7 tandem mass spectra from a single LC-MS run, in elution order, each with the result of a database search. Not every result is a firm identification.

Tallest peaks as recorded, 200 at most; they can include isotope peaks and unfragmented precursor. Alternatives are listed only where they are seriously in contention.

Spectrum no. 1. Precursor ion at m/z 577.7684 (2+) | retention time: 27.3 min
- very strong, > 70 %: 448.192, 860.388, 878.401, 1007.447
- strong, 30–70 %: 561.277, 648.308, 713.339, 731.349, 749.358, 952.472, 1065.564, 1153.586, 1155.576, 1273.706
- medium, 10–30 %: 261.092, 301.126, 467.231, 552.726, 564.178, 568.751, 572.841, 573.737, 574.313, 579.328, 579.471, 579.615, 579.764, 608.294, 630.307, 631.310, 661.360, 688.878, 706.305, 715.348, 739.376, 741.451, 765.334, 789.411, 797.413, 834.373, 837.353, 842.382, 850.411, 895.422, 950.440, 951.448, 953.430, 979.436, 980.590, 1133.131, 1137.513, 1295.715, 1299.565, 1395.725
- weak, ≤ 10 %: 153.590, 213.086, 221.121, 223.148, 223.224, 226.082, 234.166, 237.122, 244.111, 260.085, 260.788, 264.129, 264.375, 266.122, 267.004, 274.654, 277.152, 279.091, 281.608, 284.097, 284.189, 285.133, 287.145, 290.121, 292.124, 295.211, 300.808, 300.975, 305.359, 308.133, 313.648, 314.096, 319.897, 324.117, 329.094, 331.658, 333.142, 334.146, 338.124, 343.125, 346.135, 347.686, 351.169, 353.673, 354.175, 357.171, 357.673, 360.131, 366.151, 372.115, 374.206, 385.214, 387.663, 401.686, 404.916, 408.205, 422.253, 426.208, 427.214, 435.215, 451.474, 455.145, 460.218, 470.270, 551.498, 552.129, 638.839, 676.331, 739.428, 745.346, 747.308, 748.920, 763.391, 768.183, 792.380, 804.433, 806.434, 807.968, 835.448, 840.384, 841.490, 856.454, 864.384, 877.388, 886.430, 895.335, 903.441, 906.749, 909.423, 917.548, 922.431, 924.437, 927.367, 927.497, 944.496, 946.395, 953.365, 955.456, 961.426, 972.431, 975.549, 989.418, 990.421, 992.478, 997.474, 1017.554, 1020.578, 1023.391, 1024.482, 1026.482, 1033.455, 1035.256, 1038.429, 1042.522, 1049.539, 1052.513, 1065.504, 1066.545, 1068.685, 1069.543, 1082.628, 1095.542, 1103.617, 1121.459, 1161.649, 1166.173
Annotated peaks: no assignments
Match: unknown
Neutral mass: 1153.522 Da

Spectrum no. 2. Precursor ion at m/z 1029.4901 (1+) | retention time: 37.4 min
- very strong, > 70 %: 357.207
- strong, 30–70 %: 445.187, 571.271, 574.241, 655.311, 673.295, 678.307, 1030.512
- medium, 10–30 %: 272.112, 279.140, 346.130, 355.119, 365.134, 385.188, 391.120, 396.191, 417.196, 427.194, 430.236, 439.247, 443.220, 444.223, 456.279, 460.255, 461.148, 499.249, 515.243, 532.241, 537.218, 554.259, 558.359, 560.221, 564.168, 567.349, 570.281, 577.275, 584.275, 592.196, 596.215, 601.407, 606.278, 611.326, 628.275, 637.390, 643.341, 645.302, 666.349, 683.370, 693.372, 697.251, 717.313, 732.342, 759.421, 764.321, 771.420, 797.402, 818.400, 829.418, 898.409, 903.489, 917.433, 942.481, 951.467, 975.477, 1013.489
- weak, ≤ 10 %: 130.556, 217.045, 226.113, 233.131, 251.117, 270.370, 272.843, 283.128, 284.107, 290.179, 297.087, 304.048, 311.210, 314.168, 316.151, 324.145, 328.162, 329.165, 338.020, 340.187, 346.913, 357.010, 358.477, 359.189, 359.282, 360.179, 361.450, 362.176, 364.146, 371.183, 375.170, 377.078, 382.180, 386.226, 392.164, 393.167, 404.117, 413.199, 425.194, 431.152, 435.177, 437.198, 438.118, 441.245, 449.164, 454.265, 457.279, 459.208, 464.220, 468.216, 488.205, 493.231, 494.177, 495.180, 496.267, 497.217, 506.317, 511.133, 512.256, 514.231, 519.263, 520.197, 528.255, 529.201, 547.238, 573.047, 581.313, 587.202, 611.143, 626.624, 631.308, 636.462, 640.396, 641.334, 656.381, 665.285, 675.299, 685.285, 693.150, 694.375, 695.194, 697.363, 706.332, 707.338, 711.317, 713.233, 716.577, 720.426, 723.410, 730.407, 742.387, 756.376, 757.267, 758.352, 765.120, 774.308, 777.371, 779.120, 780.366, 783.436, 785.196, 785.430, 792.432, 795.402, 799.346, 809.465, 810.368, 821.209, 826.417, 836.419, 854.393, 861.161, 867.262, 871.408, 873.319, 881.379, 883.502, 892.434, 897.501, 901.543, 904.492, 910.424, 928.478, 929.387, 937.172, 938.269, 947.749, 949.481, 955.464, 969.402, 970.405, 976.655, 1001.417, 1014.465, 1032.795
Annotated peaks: 357.21 -> y3; 456.28 -> y4; 771.42 -> y7; 346.13 -> b3; 461.15 -> b4; 574.24 -> b5; 673.30 -> b6; 898.41 -> b8; 439.25 -> y4-NH3; 881.38 -> b8-NH3; 645.30 -> a6; 316.15 -> int(SDI); 445.19 -> int(ESDI); 457.28 -> y4 iso1
Match: EESDIVPQL (good)
Formula: C44H72N10O18; Error: -19.2 ppm; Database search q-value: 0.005; Protein match: Metalloprotease TIKI1 (TRABD2A, Q86V40); Position in protein: 443-451; Neutral mass: 1028.483 Da

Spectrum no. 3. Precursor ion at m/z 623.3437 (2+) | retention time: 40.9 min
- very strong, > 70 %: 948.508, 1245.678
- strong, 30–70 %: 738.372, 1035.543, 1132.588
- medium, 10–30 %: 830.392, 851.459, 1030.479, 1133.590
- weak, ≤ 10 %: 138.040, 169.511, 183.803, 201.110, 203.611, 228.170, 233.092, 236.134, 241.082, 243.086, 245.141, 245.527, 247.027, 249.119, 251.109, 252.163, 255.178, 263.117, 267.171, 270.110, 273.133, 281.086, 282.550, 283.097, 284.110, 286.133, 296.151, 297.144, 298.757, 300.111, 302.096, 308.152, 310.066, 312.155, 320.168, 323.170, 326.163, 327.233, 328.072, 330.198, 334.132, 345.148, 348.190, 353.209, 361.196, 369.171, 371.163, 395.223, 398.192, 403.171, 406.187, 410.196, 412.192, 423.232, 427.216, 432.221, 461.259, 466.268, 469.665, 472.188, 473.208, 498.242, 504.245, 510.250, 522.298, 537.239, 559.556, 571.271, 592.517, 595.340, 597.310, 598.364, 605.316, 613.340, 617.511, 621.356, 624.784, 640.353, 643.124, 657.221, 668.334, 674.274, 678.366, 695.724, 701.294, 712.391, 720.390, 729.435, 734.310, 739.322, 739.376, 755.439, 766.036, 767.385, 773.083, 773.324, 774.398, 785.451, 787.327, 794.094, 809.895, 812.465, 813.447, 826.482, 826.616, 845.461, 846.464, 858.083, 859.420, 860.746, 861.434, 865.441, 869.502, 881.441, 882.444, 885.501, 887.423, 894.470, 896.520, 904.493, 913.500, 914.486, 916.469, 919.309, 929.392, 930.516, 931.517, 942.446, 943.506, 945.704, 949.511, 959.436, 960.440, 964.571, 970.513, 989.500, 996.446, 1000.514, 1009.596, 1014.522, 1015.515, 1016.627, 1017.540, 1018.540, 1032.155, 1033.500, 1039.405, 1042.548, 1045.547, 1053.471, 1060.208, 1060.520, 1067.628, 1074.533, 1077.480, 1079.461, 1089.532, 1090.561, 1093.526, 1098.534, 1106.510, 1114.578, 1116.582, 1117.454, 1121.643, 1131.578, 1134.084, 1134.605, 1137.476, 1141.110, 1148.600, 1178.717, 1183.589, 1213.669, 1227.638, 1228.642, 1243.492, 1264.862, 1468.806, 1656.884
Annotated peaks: 423.23 -> y3; 522.30 -> y4; 738.37 -> y6; 851.46 -> y7; 948.51 -> y8; 1035.54 -> y9; 1132.59 -> y10; 395.22 -> b4; 970.51 -> b9; 1017.54 -> y9-H2O; 1114.58 -> y10-H2O; 605.32 -> b6-H2O; 1245.68 -> prec; 249.12 -> int(FT); 326.16 -> int(PID); 348.19 -> int(TVF); 427.22 -> int(PIDT); 510.25 -> int(PSPID); 739.38 -> y6 iso1; 949.51 -> y8 iso1; 1018.54 -> y9-H2O iso1; 1133.59 -> y10 iso1; 1134.61 -> y10 iso2
Match: IPSPIDTVFTR (firm)
Formula: C57H92N14O17; Error: -2.9 ppm; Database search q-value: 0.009; Protein match: Proteoglycan 4 (PRG4, Q92954); Position in protein: 1191-1201; Neutral mass: 1244.673 Da

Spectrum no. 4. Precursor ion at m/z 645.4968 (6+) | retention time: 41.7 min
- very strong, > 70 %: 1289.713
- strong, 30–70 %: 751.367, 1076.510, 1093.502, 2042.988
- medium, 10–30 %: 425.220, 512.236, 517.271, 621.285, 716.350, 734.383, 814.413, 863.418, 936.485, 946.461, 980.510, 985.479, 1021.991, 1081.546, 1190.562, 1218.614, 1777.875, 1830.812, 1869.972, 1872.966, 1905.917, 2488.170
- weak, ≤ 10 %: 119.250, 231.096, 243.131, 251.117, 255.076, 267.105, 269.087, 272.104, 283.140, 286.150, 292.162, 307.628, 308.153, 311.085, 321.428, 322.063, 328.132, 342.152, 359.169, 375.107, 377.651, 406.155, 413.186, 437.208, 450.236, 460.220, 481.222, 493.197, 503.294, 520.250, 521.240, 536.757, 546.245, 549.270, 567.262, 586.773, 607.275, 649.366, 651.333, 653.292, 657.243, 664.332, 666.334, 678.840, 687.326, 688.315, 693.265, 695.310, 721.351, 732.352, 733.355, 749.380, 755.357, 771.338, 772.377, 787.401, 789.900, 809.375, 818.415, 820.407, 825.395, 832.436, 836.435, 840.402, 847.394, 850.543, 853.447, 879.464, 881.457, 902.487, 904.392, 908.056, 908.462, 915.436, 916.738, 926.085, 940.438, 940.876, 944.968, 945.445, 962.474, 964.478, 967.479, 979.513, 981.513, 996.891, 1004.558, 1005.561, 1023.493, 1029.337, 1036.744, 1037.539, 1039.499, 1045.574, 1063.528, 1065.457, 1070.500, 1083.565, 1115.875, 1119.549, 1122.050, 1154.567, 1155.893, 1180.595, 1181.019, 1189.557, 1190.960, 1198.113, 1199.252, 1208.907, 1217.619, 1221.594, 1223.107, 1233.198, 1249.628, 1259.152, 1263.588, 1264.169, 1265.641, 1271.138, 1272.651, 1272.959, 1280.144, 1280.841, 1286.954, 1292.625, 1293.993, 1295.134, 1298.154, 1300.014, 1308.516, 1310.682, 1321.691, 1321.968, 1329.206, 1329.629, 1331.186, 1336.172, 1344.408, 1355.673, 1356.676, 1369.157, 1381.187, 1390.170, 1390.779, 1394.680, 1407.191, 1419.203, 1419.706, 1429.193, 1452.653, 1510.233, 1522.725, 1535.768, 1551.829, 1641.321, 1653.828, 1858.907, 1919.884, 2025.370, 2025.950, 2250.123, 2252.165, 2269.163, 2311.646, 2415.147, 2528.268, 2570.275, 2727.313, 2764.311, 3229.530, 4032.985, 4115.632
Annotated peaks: no assignments
Match: no reliable match
Neutral mass: 3866.937 Da

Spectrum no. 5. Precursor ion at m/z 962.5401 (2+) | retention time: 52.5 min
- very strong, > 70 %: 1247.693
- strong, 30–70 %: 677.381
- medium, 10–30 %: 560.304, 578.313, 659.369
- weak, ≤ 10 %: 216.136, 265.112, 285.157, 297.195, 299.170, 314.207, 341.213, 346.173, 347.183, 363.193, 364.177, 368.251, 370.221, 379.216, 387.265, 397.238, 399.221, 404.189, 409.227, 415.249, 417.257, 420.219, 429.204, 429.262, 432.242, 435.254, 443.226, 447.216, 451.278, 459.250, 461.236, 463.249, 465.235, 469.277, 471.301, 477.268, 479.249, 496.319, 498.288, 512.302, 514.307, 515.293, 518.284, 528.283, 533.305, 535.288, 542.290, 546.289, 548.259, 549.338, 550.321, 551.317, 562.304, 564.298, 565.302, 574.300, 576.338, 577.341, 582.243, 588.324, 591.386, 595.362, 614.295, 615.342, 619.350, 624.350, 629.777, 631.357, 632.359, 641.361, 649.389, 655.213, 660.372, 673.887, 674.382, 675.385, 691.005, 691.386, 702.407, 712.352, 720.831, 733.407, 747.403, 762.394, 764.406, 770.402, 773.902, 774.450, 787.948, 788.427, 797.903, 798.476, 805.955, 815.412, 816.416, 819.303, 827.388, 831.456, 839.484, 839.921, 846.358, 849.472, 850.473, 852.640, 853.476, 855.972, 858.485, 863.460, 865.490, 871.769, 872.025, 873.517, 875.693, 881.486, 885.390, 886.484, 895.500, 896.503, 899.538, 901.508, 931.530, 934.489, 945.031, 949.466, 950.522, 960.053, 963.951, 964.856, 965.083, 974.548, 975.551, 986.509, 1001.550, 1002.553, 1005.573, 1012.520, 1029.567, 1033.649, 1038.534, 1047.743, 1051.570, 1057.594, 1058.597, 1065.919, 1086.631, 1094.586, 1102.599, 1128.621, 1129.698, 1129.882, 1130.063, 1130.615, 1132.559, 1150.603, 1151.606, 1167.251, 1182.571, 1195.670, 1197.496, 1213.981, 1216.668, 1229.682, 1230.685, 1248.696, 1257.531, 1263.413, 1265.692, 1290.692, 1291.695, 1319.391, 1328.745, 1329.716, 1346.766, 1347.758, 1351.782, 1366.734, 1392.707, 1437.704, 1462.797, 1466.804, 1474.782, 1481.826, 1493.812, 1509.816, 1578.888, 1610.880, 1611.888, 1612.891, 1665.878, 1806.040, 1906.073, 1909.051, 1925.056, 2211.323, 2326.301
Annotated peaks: 347.18 -> y3; 702.41 -> y6; 849.47 -> y7; 950.52 -> y8; 1051.57 -> y9; 1247.69 -> y11; 624.35 -> y11(2+); 1346.77 -> y12; 673.89 -> y12(2+); 1509.82 -> y13; 1610.88 -> y14; 314.21 -> b3; 415.25 -> b4; 578.31 -> b5; 677.38 -> b6; 774.45 -> b7; 873.52 -> b8; 974.55 -> b9; 853.48 -> b15(2+); 831.46 -> y7-H2O; 1229.68 -> y11-H2O; 615.34 -> y11-H2O(2+); 1328.75 -> y12-H2O; 1329.72 -> y12-NH3; 397.24 -> b4-H2O; 560.30 -> b5-H2O; 659.37 -> b6-H2O; 1057.59 -> b10-H2O; 895.50 -> b16-NH3(2+); 550.32 -> a5; 649.39 -> a6; 265.11 -> int(TY); 399.22 -> int(PVTT); 459.25 -> int(YVPV); 461.24 -> int(TYVP); 463.25 -> int(VTYV); 477.27 -> int(LVTY); 546.29 -> int(PVTTF); 674.38 -> int(PVTTFK); 551.32 -> a5 iso1; 660.37 -> b6-H2O iso1; 675.39 -> int(PVTTFK) iso1; 850.47 -> y7 iso1; 975.55 -> b9 iso1; 1058.60 -> b10-H2O iso1; 1230.69 -> y11-H2O iso1; 1248.70 -> y11 iso1; 1347.76 -> y12 iso1; 1611.89 -> y14 iso1; 1612.89 -> y14 iso2
Match: TLVTYVPVTTFKNLQTV (firm)
Formula: C90H146N20O26; Error: -3.2 ppm; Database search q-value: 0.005; Protein match: Large ribosomal subunit protein eL31 (RPL31, P62899); Position in protein: 104-120; Neutral mass: 1923.066 Da

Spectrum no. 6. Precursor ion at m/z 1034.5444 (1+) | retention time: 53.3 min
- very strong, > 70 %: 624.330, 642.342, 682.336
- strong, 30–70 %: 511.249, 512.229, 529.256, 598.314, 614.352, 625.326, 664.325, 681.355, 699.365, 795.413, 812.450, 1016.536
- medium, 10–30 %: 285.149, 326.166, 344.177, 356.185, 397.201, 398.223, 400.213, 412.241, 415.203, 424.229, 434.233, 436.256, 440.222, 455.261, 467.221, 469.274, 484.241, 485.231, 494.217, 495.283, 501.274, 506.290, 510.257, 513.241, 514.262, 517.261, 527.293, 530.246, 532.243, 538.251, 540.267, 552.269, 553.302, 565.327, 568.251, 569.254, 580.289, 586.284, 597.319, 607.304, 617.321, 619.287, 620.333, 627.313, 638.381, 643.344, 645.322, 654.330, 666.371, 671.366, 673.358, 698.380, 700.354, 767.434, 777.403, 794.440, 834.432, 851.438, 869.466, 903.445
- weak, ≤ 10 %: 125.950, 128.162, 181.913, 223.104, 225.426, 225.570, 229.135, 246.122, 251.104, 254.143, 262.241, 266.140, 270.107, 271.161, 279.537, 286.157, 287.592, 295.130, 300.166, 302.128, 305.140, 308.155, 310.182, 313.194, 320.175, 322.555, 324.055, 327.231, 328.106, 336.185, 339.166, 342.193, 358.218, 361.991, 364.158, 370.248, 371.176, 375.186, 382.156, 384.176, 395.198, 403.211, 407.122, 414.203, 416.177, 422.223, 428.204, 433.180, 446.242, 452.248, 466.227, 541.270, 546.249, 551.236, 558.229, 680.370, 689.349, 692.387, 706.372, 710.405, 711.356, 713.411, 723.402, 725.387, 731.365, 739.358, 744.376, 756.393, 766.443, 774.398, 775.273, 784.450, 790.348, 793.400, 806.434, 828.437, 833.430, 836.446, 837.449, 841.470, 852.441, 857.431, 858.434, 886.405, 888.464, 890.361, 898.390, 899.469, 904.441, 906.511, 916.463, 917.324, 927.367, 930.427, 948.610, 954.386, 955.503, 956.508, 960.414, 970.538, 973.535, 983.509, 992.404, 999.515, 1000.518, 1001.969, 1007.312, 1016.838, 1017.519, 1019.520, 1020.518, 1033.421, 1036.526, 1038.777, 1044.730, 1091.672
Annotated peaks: 223.10 -> y2; 336.19 -> y3; 506.29 -> y5; 620.33 -> y6; 344.18 -> b3; 415.20 -> b4; 529.26 -> b5; 642.34 -> b6; 699.37 -> b7; 812.45 -> b8; 869.47 -> b9; 888.46 -> y9-NH3; 511.25 -> b5-H2O; 512.23 -> b5-NH3; 624.33 -> b6-H2O; 681.36 -> b7-H2O; 682.34 -> b7-NH3; 794.44 -> b8-H2O; 795.41 -> b8-NH3; 851.44 -> b9-H2O; 614.35 -> a6; 671.37 -> a7; 784.45 -> a8; 841.47 -> a9; 1016.54 -> prec-H2O; 1017.52 -> prec-NH3; 285.15 -> int(NLG); 356.19 -> int(ANLG); 400.21 -> int(TIAN); 513.24 -> b5-NH3 iso1; 625.33 -> b6-H2O iso1; 643.34 -> b6 iso1; 852.44 -> b9-H2O iso1
Match: ETIANLGLGF (firm)
Formula: C47H75N11O15; Error: -7.0 ppm; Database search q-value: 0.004; Protein match: Ras and Rab interactor 3 (RIN3, Q8TB24); Position in protein: 170-179; Neutral mass: 1033.537 Da

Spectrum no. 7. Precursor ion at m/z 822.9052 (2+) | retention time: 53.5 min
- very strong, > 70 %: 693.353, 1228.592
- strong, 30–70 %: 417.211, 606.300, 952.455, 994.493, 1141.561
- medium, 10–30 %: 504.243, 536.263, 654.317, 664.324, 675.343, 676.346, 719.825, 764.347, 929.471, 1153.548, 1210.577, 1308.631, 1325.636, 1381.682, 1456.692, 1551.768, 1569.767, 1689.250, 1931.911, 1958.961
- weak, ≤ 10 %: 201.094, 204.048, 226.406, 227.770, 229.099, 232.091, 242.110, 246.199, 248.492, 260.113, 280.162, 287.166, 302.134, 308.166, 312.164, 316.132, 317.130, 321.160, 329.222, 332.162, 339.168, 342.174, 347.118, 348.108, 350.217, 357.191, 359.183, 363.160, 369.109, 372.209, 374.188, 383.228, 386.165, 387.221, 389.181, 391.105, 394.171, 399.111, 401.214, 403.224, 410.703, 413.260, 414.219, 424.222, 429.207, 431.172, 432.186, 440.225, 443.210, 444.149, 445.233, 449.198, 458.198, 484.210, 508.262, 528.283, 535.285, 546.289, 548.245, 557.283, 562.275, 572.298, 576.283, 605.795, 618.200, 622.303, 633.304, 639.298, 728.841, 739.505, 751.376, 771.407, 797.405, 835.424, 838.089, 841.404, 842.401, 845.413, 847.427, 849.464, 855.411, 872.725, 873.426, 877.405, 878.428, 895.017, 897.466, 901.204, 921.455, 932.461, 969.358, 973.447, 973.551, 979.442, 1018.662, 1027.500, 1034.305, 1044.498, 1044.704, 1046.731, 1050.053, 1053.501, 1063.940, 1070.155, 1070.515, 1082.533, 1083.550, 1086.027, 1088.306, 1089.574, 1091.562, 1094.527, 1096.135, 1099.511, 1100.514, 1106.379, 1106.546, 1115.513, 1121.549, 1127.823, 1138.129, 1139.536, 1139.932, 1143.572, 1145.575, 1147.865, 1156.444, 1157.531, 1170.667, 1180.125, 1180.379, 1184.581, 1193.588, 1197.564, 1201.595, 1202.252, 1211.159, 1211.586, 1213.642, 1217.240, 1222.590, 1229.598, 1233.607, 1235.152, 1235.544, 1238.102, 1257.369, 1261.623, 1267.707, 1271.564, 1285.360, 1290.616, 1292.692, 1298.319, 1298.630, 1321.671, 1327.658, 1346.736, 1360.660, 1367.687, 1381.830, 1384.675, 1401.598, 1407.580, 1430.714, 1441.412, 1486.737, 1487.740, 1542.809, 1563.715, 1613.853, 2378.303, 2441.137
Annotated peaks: 417.21 -> y4; 504.24 -> y5; 855.41 -> y8; 952.46 -> y9; 1099.51 -> y10; 1486.74 -> y14; 260.11 -> b3; 445.23 -> b5; 546.29 -> b6; 693.35 -> b7; 847.43 -> b9; 424.22 -> b9(2+); 994.49 -> b10; 1141.56 -> b11; 1228.59 -> b12; 1325.64 -> b13; 1456.69 -> b14; 728.84 -> b14(2+); 1569.77 -> b15; 633.30 -> y6-H2O; 1367.69 -> y13-H2O; 242.11 -> b3-H2O; 528.28 -> b6-H2O; 675.34 -> b7-H2O; 676.35 -> b7-NH3; 562.28 -> b11-H2O(2+); 1210.58 -> b12-H2O; 605.80 -> b12-H2O(2+); 606.30 -> b12-NH3(2+); 1308.63 -> b13-NH3; 654.32 -> b13-H2O(2+); 719.83 -> b14-H2O(2+); 1551.77 -> b15-H2O; 229.10 -> int(PM); 287.17 -> int(TGK); 316.13 -> int(SPM); 332.16 -> int(FSP); 429.21 -> int(SPML); 317.13 -> int(SPM) iso1; 1100.51 -> y10 iso1; 1211.59 -> b12-H2O iso1; 1229.60 -> b12 iso1; 1487.74 -> y14 iso1
Match: ASTGKTFPGFFSPMLG (firm)
Formula: C77H113N17O21S; Error: -3.6 ppm; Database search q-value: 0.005; Protein match: Fibrinogen alpha chain (FGA, P02671); Position in protein: 523-538; Neutral mass: 1643.796 Da

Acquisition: Sample from Homo sapiens. The sample: material: pleural effusion cells; clinical group: epithelioid malignant pleural mesothelioma; extract: HLA class I peptides (W6/32 immunoprecipitation). The peptides under study were measured in the absence of a protease digestion step. The measurements were made on Bruker Daltonics timsTOF series.